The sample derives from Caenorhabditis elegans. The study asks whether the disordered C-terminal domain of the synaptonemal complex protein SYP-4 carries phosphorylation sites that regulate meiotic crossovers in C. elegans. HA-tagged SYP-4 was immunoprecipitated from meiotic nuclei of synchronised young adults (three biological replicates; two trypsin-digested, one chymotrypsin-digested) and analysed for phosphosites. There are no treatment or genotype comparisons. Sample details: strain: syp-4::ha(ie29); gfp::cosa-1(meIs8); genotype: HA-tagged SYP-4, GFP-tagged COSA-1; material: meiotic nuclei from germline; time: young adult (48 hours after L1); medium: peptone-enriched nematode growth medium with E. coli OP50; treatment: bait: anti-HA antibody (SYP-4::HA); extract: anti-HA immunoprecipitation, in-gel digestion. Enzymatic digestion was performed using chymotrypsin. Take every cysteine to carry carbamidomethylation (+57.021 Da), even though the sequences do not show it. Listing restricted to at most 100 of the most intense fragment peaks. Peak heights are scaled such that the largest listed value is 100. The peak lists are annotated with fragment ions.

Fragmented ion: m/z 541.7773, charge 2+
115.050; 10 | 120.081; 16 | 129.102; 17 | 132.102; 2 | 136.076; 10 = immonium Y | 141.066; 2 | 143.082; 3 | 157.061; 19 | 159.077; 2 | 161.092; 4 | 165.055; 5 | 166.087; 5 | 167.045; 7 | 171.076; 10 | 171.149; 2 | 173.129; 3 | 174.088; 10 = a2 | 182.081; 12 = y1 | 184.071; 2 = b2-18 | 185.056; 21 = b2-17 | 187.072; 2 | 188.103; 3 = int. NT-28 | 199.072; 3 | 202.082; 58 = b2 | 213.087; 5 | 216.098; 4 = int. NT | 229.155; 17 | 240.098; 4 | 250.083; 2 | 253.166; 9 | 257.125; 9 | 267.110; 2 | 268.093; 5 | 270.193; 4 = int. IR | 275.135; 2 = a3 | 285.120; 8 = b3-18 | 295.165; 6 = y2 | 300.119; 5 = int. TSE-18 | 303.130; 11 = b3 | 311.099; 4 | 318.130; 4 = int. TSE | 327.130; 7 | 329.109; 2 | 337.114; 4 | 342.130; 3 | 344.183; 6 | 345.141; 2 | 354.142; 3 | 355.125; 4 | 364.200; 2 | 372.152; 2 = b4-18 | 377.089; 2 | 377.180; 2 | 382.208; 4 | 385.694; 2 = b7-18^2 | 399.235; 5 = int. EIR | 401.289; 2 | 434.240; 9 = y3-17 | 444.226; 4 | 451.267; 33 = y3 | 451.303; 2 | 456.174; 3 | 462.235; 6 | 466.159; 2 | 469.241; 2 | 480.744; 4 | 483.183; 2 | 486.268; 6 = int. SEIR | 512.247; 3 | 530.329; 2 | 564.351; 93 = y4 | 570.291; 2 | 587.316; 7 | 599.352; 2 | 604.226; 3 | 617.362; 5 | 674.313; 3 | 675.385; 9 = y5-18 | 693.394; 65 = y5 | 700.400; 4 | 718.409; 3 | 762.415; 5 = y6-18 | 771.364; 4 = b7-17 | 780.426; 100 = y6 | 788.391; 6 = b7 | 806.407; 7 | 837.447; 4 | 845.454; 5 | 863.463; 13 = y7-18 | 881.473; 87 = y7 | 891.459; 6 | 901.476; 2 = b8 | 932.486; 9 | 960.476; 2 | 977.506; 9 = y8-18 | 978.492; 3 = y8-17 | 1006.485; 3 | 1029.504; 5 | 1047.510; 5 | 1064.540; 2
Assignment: SNTSEIRLY
P(correct): 99%
Modifications: none
Calculated monoisotopic mass: 1081.5404 Da
Share of listed intensity explained: 66%
Cleavages seen: 7 of 8
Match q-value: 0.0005
From protein: U3 small nucleolar RNA-associated protein 13 C-terminal domain-containing protein (CELE_Y53C12B.1, O18215)
Protein's organism: Caenorhabditis elegans
Peptide ends: one end was not made by the enzyme
Order taken from the database: S1-N2